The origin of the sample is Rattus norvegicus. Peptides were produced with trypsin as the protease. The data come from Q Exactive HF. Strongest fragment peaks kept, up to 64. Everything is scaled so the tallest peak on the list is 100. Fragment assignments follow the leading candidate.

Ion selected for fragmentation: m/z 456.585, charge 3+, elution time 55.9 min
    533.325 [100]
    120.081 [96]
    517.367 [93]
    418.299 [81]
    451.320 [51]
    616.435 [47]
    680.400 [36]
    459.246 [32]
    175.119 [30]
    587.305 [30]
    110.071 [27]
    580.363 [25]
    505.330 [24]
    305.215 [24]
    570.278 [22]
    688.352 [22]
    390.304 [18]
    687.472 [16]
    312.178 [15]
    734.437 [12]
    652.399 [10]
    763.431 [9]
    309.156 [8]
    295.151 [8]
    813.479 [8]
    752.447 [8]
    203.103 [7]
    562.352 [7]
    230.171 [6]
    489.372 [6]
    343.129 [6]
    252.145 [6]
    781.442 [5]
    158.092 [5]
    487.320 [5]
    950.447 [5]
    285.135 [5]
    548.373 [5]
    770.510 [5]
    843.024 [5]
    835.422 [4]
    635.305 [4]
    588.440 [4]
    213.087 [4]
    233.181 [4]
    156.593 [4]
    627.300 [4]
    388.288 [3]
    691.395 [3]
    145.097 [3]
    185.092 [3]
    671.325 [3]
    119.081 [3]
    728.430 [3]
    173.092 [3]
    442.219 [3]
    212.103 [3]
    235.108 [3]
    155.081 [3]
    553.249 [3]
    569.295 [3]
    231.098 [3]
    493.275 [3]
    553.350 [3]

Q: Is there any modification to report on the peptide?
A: Yes: a TMTpro tag on the N-terminus.

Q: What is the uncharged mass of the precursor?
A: Subtract 1.00728 from the m/z and multiply the result by 3: 1366.733 Da.

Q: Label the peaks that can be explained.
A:
- y1 +R, 175.119
- y2 +H, 312.178
- y2++, 156.593
- y3 +F, 459.246
- y4 +Q, 587.305
- y5 +T, 688.352
- y6 +F, 835.422
- y7 +D, 950.447
- b1 +(+304.21)-L, 418.299
- b2 +D, 533.325
- b3 +F, 680.400
- b4 +T, 781.442
- y1-NH3, 158.092
- y2-NH3, 295.151
- y3-NH3, 442.219
- y4-H2O, 569.295
- y4-NH3, 570.278
- y5-NH3, 671.325
- b4-H2O, 763.431
- a1, 390.304
- a2, 505.330
- a3, 652.399
- internal FH, 285.135
- imm H, 110.071
- imm F, 120.081
- whole tag, 305.215

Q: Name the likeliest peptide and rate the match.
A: (+304.21)-LDFTQFHR, 99%

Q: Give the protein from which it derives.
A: Cap binding complex dependent translation initiation factor (Ctif, D3ZD47), residues 120 to 127.